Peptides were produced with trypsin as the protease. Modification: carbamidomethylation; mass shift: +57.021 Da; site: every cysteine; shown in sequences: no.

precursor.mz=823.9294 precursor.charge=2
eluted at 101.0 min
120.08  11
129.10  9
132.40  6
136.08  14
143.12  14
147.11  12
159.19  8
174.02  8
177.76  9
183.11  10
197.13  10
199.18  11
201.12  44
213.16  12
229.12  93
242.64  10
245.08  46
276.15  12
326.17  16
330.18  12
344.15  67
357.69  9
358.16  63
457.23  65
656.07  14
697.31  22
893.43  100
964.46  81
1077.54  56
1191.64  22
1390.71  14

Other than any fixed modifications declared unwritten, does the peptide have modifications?
No modification to report.

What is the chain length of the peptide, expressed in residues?
14 residues.

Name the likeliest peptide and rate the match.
{"IDEVLIAPVEYEEK": 0.99}

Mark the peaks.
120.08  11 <?>
129.10  9 <y(1)-H2O>
132.40  6 <?>
136.08  14 <immonium Y>
143.12  14 <?>
147.11  12 <y(1)>
159.19  8 <?>
174.02  8 <?>
177.76  9 <?>
183.11  10 <?>
197.13  10 <int. PV>
199.18  11 <?>
201.12  44 <a(2)>
213.16  12 <int. VL>
229.12  93 <b(2)>
242.64  10 <?>
245.08  46 <int. DE>
276.15  12 <y(2)>
326.17  16 <int. PVE>
330.18  12 <?>
344.15  67 <int. DEV>
357.69  9 <?>
358.16  63 <b(3)>
457.23  65 <b(4)>
656.07  14 <?>
697.31  22 <y(5)>
893.43  100 <y(7)>
964.46  81 <y(8)>
1077.54  56 <y(9)>
1191.64  22 <?>
1390.71  14 <?>

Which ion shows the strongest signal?
That's y(7) at m/z 893.43, in other words the last 7 residues (PVEYEEK), charge 1+.

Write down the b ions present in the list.
b2, b3 and b4.

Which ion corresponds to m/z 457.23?
The peak at m/z 457.23 belongs to b(4), i.e. the first 4 residues (IDEV), charge 1+.